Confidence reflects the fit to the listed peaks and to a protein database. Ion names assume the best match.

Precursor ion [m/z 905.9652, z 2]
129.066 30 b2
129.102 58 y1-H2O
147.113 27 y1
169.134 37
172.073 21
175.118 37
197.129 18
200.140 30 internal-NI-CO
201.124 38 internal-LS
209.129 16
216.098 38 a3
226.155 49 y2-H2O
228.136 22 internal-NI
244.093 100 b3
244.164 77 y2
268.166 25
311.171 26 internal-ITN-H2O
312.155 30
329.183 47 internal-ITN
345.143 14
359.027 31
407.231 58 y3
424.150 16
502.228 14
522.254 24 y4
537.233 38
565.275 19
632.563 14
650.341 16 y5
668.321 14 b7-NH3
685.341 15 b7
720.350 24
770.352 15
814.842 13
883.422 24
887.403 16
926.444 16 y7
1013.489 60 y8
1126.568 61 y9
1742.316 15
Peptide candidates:
1. GADITNILSFEKDYPK, 0.99
Modifications: none
Formula: C82H127N19O27
Error: +0.5 ppm
Cleavages seen: 10 of 15
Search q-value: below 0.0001
Protein match: ATP-dependent DNA helicase (pcrA, A0A0B6AB41)
Residues: 261-276
Observed mass: 1809.916 Da
Order not shown by the fragments: G1-A2, I4-I7, F10-E11

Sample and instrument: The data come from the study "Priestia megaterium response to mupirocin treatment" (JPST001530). Species of origin: Priestia megaterium NBRC 15308 = ATCC 14581. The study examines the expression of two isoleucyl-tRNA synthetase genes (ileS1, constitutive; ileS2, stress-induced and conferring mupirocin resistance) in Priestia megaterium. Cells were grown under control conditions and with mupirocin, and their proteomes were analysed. Recorded for this sample: strain: NBRC 15308 (ATCC 14581). The proteins had been digested by trypsin. Source instrument: Q Exactive.